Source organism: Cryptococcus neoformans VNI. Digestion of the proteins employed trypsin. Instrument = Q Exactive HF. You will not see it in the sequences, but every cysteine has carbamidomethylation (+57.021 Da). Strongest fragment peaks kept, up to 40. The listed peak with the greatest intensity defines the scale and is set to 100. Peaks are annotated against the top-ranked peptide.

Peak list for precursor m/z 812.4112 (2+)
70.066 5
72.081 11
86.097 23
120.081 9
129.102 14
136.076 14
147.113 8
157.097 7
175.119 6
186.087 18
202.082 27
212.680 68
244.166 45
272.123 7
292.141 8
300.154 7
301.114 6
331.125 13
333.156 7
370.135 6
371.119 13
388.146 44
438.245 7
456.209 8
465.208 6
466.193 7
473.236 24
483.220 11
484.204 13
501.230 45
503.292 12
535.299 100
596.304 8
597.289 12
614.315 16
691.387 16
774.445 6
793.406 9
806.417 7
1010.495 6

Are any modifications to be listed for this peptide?
Modifications to report: none.

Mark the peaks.
* 147.11 = y1
* 244.17 = y2
* 438.25 = y4
* 535.30 = y5
* 691.39 = y7
* 806.42 = y8
* 202.08 = b2
* 331.13 = b3
* 388.15 = b4
* 501.23 = b5
* 614.32 = b6
* 129.10 = y1-H2O
* 370.14 = b4-H2O
* 371.12 = b4-NH3
* 483.22 = b5-H2O
* 484.20 = b5-NH3
* 596.30 = b6-H2O
* 597.29 = b6-NH3
* 473.24 = a5
* 157.10 = int. GV
* 272.12 = int. DGV
* 292.14 = int. PGH
* 300.15 = int. EGI
* 301.11 = int. NEG
* 70.07 = Imm-P
* 72.08 = Imm-V
* 86.10 = Imm-L/I
* 120.08 = Imm-F

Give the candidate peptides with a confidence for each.
SNEGILGFDGVPGHPK
Confidence: secure, 99%
Lower-ranked matches: none close

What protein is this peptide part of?
Pim1 protein RNA transporter 2 (CNAG_06545, J9VVU6), residues 236 to 251.